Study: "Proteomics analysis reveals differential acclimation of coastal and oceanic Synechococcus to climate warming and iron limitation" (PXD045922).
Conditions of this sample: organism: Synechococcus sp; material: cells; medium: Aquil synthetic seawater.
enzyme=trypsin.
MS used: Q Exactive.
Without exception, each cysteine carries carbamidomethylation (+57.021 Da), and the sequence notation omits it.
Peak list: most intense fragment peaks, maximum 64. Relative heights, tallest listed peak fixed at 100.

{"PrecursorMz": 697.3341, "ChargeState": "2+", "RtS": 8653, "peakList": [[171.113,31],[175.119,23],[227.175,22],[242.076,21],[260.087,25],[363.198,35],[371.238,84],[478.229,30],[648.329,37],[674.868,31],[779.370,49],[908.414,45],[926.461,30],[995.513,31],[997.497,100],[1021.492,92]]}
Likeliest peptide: GDSLLEMAVDTSR
Conf.: 0.99
Precursor error: -1.3 ppm; Intensity explained: 60%; Bond coverage: 8 of 12; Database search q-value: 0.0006; Neutral mass: 1392.654 Da; Residues the ladder does not order: G1-S3, A8-V9, T11-S12
What each peak is: y1 = 175.119 | y3 = 363.198 | y4 = 478.229 | y6 = 648.329 | y7 = 779.370 | y8 = 908.414 | y9 = 1021.492 | b3 = 260.087 | b3-H2O = 242.076 | int. AV = 171.113 | int. LL = 227.175